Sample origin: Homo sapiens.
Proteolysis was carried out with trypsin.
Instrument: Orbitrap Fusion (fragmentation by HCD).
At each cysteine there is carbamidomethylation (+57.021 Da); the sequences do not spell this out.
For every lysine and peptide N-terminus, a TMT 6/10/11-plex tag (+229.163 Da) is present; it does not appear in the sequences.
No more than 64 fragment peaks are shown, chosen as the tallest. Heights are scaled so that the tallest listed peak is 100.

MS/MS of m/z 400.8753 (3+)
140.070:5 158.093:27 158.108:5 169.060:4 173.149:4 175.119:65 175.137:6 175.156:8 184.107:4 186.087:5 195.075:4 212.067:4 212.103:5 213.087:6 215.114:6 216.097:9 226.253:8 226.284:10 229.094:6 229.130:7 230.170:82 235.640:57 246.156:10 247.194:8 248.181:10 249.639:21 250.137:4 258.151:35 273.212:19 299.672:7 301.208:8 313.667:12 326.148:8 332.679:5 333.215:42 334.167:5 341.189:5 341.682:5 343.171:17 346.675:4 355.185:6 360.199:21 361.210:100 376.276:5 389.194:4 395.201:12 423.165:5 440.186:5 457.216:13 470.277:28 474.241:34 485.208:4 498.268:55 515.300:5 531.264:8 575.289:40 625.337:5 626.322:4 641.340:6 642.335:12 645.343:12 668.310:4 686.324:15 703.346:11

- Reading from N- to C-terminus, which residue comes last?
  That is arginine (R).

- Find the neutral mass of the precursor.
  Evaluating 3 × (m/z − 1.00728) gives 1199.604 Da.

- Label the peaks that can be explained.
  158.093 y1-NH3; 175.119 y1; 186.087 internal NA; 216.097 internal TN; 229.094 internal NN; 229.130 y2-NH3; 230.170 tag ion; 246.156 y2; 249.639 b2++; 313.667 b3++; 333.215 a1; 343.171 y3-NH3; 355.185 b4-H2O++; 360.199 y3; 361.210 b1; 395.201 prec-NH3+++; 457.216 y4-NH3; 470.277 a2; 474.241 y4; 498.268 b2; 575.289 y5; 626.322 b3; 686.324 y6-NH3; 703.346 y6

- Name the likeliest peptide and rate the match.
  * MHQTNNAR, 0.99